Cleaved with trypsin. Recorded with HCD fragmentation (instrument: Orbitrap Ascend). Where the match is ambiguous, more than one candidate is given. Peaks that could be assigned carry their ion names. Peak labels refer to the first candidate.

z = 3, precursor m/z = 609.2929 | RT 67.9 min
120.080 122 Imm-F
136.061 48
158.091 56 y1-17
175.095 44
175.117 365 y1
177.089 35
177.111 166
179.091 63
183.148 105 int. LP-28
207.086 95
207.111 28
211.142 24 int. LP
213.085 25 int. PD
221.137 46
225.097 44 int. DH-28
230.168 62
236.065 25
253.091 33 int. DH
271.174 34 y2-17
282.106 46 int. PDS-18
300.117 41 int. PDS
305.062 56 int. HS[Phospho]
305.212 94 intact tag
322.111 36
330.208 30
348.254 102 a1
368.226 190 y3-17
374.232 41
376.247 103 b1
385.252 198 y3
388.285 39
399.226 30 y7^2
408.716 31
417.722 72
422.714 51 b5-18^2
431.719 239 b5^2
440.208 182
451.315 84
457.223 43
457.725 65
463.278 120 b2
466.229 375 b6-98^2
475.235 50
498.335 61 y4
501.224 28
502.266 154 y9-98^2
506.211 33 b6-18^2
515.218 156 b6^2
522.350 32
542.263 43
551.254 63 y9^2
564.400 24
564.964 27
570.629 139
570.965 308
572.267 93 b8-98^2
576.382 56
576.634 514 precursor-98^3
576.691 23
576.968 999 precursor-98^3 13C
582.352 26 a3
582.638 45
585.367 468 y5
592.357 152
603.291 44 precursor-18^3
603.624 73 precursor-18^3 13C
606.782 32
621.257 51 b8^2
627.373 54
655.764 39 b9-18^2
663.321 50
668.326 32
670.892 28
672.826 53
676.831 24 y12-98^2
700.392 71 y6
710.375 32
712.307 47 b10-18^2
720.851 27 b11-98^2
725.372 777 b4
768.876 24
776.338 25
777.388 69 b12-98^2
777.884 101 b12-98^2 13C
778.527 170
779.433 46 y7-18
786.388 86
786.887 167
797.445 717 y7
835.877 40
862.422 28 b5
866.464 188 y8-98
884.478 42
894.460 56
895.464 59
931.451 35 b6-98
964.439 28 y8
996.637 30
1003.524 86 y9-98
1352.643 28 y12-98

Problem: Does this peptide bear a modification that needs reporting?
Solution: Yes, the peptide carries a TMTpro tag on the N-terminus and phosphorylation on S6.

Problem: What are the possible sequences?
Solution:
#1 [TMTpro]-ASFDHS[Phospho]PDSLPLR | 99%